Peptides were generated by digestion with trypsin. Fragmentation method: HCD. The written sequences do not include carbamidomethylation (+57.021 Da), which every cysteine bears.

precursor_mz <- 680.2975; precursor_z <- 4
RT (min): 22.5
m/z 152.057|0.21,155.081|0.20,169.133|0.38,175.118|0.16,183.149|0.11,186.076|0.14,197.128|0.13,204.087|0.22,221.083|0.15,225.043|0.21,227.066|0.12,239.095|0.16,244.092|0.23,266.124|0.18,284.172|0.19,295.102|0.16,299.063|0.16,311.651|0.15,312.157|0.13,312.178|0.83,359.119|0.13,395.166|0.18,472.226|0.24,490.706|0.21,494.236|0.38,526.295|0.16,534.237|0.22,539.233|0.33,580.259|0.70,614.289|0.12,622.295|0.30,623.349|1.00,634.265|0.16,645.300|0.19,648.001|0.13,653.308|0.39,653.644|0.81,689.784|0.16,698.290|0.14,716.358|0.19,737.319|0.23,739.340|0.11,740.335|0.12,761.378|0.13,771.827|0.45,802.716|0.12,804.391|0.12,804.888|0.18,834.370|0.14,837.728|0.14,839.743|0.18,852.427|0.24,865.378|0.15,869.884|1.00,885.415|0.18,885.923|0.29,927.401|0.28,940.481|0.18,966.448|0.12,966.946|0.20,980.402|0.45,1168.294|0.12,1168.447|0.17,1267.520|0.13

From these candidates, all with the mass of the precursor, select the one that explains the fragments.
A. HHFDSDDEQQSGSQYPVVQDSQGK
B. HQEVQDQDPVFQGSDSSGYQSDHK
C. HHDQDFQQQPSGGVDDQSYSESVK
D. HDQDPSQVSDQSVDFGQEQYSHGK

Chosen: B (HQEVQDQDPVFQGSDSSGYQSDHK). Matched b and y ions stand at 2 for A, 20 for B, 0 for C and 0 for D.

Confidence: 99%
Annotation: 869.884 y16++, 580.259 y16+++, 980.402 b8, 771.827 y14++, 494.236 b4, 169.133 internal PV-CO, 539.233 b9++, 622.295 b5, 927.401 y17++, 737.319 b6, 244.092 internal QD, 490.706 b8++, 284.172 y2, 395.166 b3, 266.124 b2, 634.265 y12++, 689.784 y13-NH3++, 865.378 b7, 311.651 b5++, 834.370 y7, 698.290 y13++, 1267.520 y12, 359.119 internal DQD, 312.157 internal DPV, 197.128 internal PV, 614.289 y5